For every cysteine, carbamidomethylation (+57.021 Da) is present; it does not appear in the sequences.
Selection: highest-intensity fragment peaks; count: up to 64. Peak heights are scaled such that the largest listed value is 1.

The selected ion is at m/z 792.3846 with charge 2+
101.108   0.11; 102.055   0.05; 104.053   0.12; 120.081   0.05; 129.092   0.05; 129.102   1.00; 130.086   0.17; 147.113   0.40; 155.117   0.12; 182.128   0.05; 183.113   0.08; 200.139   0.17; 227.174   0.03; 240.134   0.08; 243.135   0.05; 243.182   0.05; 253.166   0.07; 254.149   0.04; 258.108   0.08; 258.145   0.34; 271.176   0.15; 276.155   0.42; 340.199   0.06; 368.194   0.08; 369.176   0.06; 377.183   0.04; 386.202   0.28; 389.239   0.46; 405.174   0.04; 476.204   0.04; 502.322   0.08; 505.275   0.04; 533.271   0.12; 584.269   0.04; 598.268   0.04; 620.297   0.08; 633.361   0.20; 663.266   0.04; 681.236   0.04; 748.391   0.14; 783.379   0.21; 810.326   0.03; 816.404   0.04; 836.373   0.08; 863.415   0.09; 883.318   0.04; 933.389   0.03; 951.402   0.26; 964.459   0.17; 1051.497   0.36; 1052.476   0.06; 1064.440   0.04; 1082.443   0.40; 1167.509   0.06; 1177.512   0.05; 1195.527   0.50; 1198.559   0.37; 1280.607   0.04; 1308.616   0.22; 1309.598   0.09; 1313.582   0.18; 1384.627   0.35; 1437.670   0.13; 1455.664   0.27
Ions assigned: a1 at 101.108, imm(E) at 102.055, imm(M) at 104.053, imm(F) at 120.081, y1-H2O at 129.102, y1-NH3 at 130.086, y1 at 147.113, b2-H2O at 182.128, b2-NH3 at 183.113, b2 at 200.139, IL internal at 227.174, LE internal at 243.135, a3 at 243.182, b3-H2O at 253.166, b3-NH3 at 254.149, AAD internal at 258.108, y2-H2O at 258.145, b3 at 271.176, y2 at 276.155, b4-H2O at 368.194, b4-NH3 at 369.176, b4 at 386.202, y3 at 389.239, AADF internal at 405.174, b9 2+ at 476.204, y4 at 502.322, a5 at 505.275, b5 at 533.271, b11 2+ at 598.268, b6 at 620.297, y5 at 633.361, y6 at 748.391, precursor-H2O 2+ at 783.379, b8 at 836.373, y7 at 863.415, b9-H2O at 933.389, b9 at 951.402, y8 at 964.459, y9 at 1051.497, b10-H2O at 1064.440, b10 at 1082.443, b11-H2O at 1177.512, b11 at 1195.527, y10 at 1198.559, b12 at 1308.616, y11 at 1313.582, y12 at 1384.627, y13 at 1455.664
Sequence: KAADFSTDDMILEK [99%]
PTMs: none
Formula: C68H110N16O25S
Monoisotopic mass: 1582.7549 Da
Bonds covered: 13 of 13
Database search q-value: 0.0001
Species: Marchantia polymorpha

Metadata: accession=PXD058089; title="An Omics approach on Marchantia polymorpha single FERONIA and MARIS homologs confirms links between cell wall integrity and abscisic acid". Taxonomy: Marchantia polymorpha. Sample conditions: run type: fraction series; material: thallus with rhizoids; pooled conditions: Tak-1, Tak-2, Mpfer-1, Mpmri-1; extract: strong cation exchange fractionation; fraction: SCX fraction 6. The protease used was trypsin. The peptide ions were fragmented by HCD; the mass spectrometer was Q Exactive Plus.